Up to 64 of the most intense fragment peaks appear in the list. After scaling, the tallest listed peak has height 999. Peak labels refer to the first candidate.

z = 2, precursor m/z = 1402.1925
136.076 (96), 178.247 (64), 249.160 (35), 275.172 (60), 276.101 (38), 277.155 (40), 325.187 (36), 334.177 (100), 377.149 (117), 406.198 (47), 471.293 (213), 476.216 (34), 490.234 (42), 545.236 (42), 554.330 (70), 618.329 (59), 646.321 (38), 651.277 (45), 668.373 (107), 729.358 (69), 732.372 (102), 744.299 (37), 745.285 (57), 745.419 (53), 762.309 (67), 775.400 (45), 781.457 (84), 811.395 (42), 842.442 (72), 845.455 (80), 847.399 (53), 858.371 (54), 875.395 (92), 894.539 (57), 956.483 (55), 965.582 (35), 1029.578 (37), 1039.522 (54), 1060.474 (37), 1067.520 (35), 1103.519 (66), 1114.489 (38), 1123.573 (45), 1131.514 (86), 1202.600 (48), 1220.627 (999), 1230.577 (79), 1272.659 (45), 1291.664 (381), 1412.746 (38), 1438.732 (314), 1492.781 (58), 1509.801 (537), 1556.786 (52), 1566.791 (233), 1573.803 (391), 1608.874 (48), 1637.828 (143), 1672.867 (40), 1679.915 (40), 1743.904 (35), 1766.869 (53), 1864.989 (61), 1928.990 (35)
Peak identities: 275.17 [y3]; 471.29 [y5]; 618.33 [y6]; 732.37 [y7]; 845.46 [y8]; 1029.58 [y10]; 1272.66 [y12]; 1573.80 [y15]; 1672.87 [y16]; 1743.90 [y17]; 1928.99 [y19]; 762.31 [b7]; 875.40 [b8]; 1060.47 [b10]; 1131.51 [b11]; 1230.58 [b12]; 554.33 [y6-CH4SO]; 668.37 [y7-CH4SO]; 781.46 [y8-CH4SO]; 894.54 [y9-CH4SO]; 965.58 [y10-CH4SO]; 1412.75 [y14-CH4SO]; 1509.80 [y15-CH4SO]; 1556.79 [y15-NH3]; 1608.87 [y16-CH4SO]; 1679.92 [y17-CH4SO]; 1864.99 [y19-CH4SO]; 956.48 [y19-NH3++]; 744.30 [b7-H2O]; 745.29 [b7-NH3]; 811.40 [b8-CH4SO]; 858.37 [b8-NH3]; 1067.52 [b11-CH4SO]; 1114.49 [b11-NH3]; 847.40 [a8]; 1103.52 [a11]; 325.19 [AVPG internal]; 377.15 [TM[+15.9949]Q internal]; 476.22 [VTM[+15.9949]Q internal]; 490.23 [TM[+15.9949]QI internal]; 545.24 [PGFNE internal]
Proposed sequence: NDGVTM[+15.9949]QIGQAVPGFNEALLNM[+15.9949]PVGAK
Estimated probability: 90%
Other candidates: n/a
Precursor error: +0.9 ppm
Share of listed intensity explained: 52%
Measured neutral mass: 2802.370 Da
Order not fixed by the main ion series: N1-Q7, G9-Q10, P13-F15, N16-E17, A18-L19, P23-V24, G25-K27

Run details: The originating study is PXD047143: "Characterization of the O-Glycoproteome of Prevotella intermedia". The sample derives from Prevotella intermedia ATCC 25611 = DSM 20706. Experimental condition: strain: ATCC 25611. The peptides come from proteins digested with trypsin. Tandem mass spectra were obtained on Orbitrap Fusion Lumos.